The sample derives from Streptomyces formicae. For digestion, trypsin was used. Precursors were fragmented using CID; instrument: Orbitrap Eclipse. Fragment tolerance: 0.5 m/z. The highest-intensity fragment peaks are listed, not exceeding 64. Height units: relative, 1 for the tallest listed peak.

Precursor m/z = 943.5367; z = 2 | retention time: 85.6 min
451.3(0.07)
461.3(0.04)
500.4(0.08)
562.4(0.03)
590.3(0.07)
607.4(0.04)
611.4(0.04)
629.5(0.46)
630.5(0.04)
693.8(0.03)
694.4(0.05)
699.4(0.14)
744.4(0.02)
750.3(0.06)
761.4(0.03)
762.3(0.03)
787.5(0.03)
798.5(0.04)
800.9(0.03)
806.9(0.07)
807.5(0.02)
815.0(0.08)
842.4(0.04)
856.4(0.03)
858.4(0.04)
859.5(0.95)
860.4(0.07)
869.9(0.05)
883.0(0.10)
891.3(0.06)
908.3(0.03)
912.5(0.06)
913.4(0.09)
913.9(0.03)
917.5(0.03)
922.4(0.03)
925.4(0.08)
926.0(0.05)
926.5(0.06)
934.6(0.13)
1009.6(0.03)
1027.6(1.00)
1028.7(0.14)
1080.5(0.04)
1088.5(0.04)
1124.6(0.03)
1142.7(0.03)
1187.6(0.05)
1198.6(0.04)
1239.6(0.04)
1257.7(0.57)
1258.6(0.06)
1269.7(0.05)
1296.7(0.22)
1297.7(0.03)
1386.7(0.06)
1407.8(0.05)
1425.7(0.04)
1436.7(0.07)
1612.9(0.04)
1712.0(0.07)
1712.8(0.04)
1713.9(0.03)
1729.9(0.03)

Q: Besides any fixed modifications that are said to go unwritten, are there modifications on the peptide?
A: Yes, modified as follows: a TMTpro tag on the N-terminus.

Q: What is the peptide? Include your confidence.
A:
- [+304.2071]-REPGDGLLDELIVR [near certain]

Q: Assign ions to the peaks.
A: 500.4 (y4+) | 629.5 (y5+) | 1027.6 (y9+) | 1296.7 (y12+) | 1425.7 (y13+) | 461.3 (b1+) | 590.3 (b2+) | 859.5 (b5+) | 1257.7 (b9+) | 1386.7 (b10+) | 1612.9 (b12+) | 1712.0 (b13+) | 611.4 (y5-H2O+) | 1009.6 (y9-H2O+) | 1407.8 (y13-H2O+) | 842.4 (b5-NH3+) | 1239.6 (b9-H2O+) | 562.4 (a2+) | 934.6 (precursor-H2O++) | 630.5 (y5+ M+1) | 860.4 (b5+ M+1) | 1028.7 (y9+ M+1) | 1258.6 (b9+ M+1) | 1297.7 (y12+ M+1) | 1712.8 (b13+ M+1)

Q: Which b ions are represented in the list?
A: b1, b2, b5, b9, b10, b12 and b13.